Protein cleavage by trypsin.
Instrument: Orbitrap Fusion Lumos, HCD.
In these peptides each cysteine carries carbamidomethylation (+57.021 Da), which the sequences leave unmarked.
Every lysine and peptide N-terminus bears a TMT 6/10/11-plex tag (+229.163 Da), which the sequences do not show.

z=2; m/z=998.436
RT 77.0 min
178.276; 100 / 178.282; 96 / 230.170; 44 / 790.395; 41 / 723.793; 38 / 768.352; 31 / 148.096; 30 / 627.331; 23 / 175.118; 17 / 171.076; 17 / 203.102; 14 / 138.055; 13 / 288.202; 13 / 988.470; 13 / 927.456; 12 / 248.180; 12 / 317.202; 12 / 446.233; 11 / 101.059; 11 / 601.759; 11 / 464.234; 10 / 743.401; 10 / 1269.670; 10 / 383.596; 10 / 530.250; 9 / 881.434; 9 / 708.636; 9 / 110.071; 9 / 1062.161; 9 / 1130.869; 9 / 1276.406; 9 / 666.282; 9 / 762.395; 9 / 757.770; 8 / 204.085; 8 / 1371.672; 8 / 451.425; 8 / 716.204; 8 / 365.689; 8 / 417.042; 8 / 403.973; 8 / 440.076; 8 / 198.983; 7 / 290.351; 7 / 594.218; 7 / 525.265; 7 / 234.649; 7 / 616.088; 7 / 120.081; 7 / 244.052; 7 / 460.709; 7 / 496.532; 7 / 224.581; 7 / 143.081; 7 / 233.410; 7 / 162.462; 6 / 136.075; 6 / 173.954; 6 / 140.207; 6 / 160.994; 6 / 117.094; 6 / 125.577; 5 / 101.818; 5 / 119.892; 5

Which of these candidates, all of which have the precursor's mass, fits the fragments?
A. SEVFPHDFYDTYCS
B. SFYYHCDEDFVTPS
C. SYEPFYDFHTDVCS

B: SFYYHCDEDFVTPS. Match counts for b and y ions: 1 for A, 8 for B and 1 for C.

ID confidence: confident, 99%
Peak annotations: 110.071 imm H, 120.081 imm F, 136.075 imm Y, 203.102 y2, 230.170 intact tag, 317.202 b1, 601.759 b7++, 627.331 b3, 666.282 b8++, 723.793 b9++, 790.395 b4, 927.456 b5